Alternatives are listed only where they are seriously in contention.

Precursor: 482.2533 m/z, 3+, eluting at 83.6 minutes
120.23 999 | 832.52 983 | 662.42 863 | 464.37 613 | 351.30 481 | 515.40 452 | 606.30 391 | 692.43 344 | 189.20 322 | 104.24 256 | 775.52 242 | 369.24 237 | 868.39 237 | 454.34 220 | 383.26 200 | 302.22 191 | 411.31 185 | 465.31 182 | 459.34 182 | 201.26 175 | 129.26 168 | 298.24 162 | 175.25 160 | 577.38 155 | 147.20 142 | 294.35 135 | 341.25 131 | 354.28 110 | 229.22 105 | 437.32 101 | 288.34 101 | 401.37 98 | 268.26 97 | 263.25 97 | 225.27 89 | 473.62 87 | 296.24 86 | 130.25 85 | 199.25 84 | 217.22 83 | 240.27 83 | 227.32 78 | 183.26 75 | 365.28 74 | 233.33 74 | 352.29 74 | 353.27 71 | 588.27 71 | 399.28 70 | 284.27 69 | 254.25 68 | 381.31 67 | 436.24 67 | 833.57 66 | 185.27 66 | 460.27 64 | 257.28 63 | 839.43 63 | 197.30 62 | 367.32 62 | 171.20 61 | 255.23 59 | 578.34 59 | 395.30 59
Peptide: KQSDFFDIIGFK
Estimated probability: 99%
Modified residues: none
Molecular formula: C69H101N15O19
Precursor error: -1.2 ppm
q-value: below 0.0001
Order not fixed by the main ion series: K1-Q2, S3-D4
Explained peaks:
120.23 999 immonium F | 832.52 983 ? | 662.42 863 ? | 464.37 613 y4 | 351.30 481 y3 | 515.40 452 ? | 606.30 391 b5 | 692.43 344 y6 | 189.20 322 ? | 104.24 256 ? | 775.52 242 ? | 369.24 237 ? | 868.39 237 b7 | 454.34 220 ? | 383.26 200 ? | 302.22 191 ? | 411.31 185 y7-H2O++ | 465.31 182 y4 13C | 459.34 182 b4 | 201.26 175 ? | 129.26 168 b2++ or y1-H2O | 298.24 162 ? | 175.25 160 ? | 577.38 155 y5 | 147.20 142 y1 | 294.35 135 y2 | 341.25 131 ? | 354.28 110 ? | 229.22 105 a2 | 437.32 101 ? | 288.34 101 ? | 401.37 98 ? | 268.26 97 ? | 263.25 97 ? | 225.27 89 ? | 473.62 87 ? | 296.24 86 ? | 130.25 85 ? | 199.25 84 ? | 217.22 83 ? | 240.27 83 b2-NH3 | 227.32 78 ? | 183.26 75 ? | 365.28 74 ? | 233.33 74 ? | 352.29 74 y3 13C | 353.27 71 ? | 588.27 71 b5-H2O | 399.28 70 ? | 284.27 69 ? | 254.25 68 ? | 381.31 67 ? | 436.24 67 ? | 833.57 66 ? | 185.27 66 ? | 460.27 64 b4 13C | 257.28 63 b2 | 839.43 63 y7 | 197.30 62 ? | 367.32 62 ? | 171.20 61 ? | 255.23 59 ? | 578.34 59 ? | 395.30 59 ?

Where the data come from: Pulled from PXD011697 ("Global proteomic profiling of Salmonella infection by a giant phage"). Derived from Salmonella phage SPN3US. Recorded for this sample: material: cells; medium: M9CA medium with glucose. Digestion of the proteins employed trypsin. Instrument of acquisition: Orbitrap Fusion Lumos. Fragment tolerance: 0.5 m/z.